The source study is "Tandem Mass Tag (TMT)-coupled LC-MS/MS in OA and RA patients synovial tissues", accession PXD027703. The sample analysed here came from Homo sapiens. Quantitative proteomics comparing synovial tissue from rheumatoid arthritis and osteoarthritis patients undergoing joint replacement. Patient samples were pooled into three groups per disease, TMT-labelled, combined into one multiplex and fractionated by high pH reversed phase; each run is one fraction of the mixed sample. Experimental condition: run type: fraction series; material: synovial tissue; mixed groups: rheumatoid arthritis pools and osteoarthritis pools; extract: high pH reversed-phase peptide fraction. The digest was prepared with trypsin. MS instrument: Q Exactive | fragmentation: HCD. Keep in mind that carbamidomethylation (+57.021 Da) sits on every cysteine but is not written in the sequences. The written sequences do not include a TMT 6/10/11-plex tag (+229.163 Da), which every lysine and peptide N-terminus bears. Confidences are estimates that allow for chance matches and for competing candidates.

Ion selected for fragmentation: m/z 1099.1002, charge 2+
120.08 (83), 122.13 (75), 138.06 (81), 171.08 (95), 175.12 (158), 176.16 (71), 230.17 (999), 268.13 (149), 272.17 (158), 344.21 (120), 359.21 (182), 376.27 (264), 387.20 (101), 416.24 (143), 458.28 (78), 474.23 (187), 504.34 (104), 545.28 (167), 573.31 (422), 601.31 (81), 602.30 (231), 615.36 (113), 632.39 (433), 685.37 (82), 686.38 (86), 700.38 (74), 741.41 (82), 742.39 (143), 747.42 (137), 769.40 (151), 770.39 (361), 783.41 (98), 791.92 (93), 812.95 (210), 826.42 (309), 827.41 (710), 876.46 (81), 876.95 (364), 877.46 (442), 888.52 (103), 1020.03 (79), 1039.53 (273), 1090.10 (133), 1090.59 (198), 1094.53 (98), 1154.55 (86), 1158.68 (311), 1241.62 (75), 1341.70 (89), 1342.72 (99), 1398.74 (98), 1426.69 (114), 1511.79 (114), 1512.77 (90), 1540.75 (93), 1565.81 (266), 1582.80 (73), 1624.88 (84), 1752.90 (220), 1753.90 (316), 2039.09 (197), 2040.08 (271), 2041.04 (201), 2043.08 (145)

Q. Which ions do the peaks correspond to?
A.
mz,ion
230.17,intact tag
359.21,b1
376.27,y1
458.28,b2
504.34,y2
573.31,b3
615.36,y3-NH3
632.39,y3
686.38,b4
747.42,y4
783.41,b9²⁺
812.95,y9²⁺
876.46,y5
1039.53,y6
1090.10,parent-H2O²⁺
1090.59,parent-NH3²⁺
1154.55,y7
1158.68,b6
1511.79,y8
1565.81,b9
1624.88,y9

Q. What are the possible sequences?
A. EVDLKDYEDQQK - very high